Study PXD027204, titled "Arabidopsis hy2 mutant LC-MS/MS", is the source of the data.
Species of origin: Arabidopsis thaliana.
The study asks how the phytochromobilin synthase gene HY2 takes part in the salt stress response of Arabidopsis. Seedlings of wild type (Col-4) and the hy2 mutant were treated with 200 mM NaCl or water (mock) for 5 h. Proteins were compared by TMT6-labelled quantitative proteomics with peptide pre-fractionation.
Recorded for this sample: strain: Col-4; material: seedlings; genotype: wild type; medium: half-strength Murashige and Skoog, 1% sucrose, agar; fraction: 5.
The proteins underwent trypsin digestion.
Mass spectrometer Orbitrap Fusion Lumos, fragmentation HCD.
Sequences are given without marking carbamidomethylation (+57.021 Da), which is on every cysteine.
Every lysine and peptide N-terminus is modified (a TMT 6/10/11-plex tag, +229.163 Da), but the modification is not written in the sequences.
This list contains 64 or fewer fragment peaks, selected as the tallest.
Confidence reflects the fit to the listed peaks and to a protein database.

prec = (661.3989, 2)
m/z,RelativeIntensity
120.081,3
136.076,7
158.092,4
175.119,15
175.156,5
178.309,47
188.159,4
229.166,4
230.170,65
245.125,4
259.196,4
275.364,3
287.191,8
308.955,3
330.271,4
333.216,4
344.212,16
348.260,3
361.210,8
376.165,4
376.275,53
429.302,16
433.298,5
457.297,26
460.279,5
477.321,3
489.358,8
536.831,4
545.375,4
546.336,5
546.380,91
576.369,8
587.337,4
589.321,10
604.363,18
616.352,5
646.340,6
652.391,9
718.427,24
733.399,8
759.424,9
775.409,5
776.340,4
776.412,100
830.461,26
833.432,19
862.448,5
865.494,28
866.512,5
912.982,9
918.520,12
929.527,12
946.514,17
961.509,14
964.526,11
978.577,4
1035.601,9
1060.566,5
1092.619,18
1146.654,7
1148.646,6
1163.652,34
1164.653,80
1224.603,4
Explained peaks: 376.275 is y1, 489.358 is y2, 546.380 is y3, 718.427 is y5, 865.494 is y6, 978.577 is y7, 1035.601 is y8, 287.191 is b1, 344.212 is b2, 457.297 is b3, 604.363 is b4, 776.412 is b6, 833.432 is b7, 946.514 is b8, 259.196 is a1, 429.302 is a3, 576.369 is a4, 918.520 is a8, 652.391 is precursor-H2O++, 120.081 is imm F, 230.170 is whole tag
Best hit: GGLFGDGIK - 99%
Molecular formula: C55[13C]8H102N12[15N]2O16 | Error: +1.9 ppm | Cleavages seen: 7 of 8 | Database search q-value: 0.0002 | Measured neutral mass: 1320.783 Da
Probable second peptide in the scan: MVEGLAVMSR [z=2] - 175.119 is y1, 460.279 is b2, 589.321 is b3, 646.340 is b4, 733.399 is y7, 759.424 is b5, 830.461 is b6, 862.448 is y8, 929.527 is b7, 961.509 is y9, 1060.566 is b8